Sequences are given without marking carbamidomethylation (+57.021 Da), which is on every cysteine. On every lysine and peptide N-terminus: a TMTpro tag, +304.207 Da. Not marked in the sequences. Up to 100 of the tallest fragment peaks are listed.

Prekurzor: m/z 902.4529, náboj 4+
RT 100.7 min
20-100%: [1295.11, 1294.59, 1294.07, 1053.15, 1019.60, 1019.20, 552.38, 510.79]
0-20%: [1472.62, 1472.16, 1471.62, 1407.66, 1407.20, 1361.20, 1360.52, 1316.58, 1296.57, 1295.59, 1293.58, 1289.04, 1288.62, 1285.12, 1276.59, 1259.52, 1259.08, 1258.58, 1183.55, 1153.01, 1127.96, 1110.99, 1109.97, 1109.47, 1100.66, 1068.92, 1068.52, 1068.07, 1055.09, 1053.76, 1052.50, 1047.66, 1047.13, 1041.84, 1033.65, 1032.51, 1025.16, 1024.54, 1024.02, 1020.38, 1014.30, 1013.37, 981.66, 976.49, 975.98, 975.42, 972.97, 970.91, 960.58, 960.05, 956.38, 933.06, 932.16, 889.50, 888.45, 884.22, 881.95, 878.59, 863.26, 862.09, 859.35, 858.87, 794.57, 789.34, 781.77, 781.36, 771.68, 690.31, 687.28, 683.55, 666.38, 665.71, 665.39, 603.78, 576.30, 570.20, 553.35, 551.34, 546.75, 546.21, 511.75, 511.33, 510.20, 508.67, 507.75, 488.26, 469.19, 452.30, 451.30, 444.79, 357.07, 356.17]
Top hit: N[Deamidated]GVNVVSGPIFDYNYDGHFDAPEEITK
Certainty: probable
Runners-up: none close
Modified residues: deamidation on N1
Elemental formula: C151[13C]14H242N34[15N]4O52
Calculated monoisotopic mass: 3605.7811 Da
Precursor error: +0.4 ppm
Share of listed intensity explained: 35%
Bonds covered: 13 of 26
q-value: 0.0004
Order not shown by the fragments: N1-V3, P9-F11, D12-D20, P22-E23
Peak assignments:
  1294.59 b21++
  552.38 y2
  510.79 y6++
  451.30 y1
  553.35 y2 iso1
  1259.08 b20++
  665.39 y3
  859.35 y19+++
  789.34 b5
  690.31 b4
  975.42 b7
  1032.51 b8
  888.45 b6
  452.30 y1 iso1
  1471.62 b24++
  1033.65 b8 iso1
  1407.20 b23++
  576.30 b3
  1109.47 y16++
  1316.58 y20++

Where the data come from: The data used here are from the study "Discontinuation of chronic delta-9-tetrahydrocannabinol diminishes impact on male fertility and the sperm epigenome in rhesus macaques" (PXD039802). In terms of species, the sample is from Macaca mulatta. Proteins were subjected to digestion with trypsin. Data were collected on Orbitrap Fusion. Expect fragment mass errors of up to 0.5 m/z.